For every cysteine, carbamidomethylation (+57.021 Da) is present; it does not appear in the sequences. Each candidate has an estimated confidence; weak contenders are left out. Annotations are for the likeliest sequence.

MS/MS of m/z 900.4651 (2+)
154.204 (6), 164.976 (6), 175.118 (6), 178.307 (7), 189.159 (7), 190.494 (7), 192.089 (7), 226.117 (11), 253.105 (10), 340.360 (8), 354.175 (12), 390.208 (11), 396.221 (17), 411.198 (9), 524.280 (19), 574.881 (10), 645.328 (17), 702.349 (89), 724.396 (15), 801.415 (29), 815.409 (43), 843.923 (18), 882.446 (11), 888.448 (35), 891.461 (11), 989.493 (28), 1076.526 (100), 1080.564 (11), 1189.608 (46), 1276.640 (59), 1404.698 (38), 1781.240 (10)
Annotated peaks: 175.118 (y1); 226.117 (PQ internal); 354.175 (PQQ internal); 390.208 (y3); 396.221 (b4); 411.198 (GPQQ internal); 524.280 (b5); 645.328 (y6); 702.349 (y7); 724.396 (b7); 801.415 (y8); 815.409 (y16^2+); 843.923 (y17^2+); 888.448 (y9); 891.461 (precursor-H2O^2+); 989.493 (y10); 1076.526 (y11); 1080.564 (b11-H2O); 1189.608 (y12); 1276.640 (y13); 1404.698 (y14)
Possible sequences:
  IGPQQSISTSVGPSASQR, secure, 99%
PTMs: none; Elemental formula: C74H126N24O28; Monoisotopic mass: 1798.9173 Da; Backbone bonds with an ion: 13 of 17; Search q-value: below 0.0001; Protein: Ras-related protein Rab-2B (RAB2B, Q8WUD1); Residues: 187-204; Precursor neutral mass: 1798.916 Da; Residues whose order the peaks leave open: P3-Q4, P13-A15, S16-Q17

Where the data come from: Organism(s): Homo sapiens. Proteolysis was carried out with trypsin. Instrument: Orbitrap Fusion Lumos; fragmentation: HCD.